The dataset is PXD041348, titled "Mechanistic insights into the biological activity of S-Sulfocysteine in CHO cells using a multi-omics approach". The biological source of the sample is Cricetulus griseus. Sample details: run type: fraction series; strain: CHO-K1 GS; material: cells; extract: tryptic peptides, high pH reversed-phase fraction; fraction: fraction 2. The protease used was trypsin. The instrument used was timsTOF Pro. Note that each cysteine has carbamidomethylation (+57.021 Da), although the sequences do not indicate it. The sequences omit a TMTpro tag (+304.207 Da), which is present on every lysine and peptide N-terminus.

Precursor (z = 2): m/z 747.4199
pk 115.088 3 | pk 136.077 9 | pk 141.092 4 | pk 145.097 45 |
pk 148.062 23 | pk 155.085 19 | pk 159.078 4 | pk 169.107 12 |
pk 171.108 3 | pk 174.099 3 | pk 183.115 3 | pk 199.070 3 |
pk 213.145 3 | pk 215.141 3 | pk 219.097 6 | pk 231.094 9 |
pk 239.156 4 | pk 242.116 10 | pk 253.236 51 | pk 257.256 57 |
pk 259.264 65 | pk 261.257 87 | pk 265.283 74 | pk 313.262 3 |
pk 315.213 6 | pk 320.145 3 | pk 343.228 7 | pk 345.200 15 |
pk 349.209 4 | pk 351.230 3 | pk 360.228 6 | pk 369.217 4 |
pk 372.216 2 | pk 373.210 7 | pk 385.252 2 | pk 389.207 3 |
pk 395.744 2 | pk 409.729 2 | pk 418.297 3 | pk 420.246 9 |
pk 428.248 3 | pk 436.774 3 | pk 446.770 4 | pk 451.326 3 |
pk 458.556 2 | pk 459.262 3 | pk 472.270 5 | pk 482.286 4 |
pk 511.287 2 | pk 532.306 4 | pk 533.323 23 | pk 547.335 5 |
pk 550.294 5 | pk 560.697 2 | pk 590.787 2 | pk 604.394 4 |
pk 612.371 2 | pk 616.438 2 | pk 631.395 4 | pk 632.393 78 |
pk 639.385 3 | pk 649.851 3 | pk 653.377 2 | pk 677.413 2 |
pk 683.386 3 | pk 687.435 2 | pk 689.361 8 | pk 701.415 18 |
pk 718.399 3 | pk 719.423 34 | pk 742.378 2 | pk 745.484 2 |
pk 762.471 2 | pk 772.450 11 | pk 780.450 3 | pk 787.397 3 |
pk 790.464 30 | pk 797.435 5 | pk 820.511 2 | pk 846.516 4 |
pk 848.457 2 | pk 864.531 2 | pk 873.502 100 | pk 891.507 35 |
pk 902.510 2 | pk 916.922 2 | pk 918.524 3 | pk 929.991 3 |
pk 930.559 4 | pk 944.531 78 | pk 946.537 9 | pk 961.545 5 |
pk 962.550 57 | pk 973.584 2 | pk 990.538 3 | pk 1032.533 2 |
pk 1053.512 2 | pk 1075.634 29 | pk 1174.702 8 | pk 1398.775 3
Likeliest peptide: DLVSATALVTAE
Probability: 99%
Modifications: only the fixed ones; Formula: C59[13C]7H113N13[15N]2O23; Mass error: -3.8 ppm; Bond coverage: 11 of 11; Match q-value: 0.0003; Source protein: Intercellular adhesion molecule 1 (ICAM1, Q9ERF7); Location: 270-281; Species: Cricetulus griseus; Order taken from the database: none
Ions assigned:
- y1, 148.062
- int(SA), 159.078
- y2, 219.097
- y3, 320.145
- b1, 420.246
- y5, 532.306
- b2, 533.323
- a3, 604.394
- b3, 632.393
- b4-H2O, 701.415
- b4, 719.423
- a5, 762.471
- b5-H2O, 772.450
- b5, 790.464
- b6-H2O, 873.502
- b6, 891.507
- b7-H2O, 944.531
- b7, 962.550
- b8, 1075.634
- b9, 1174.702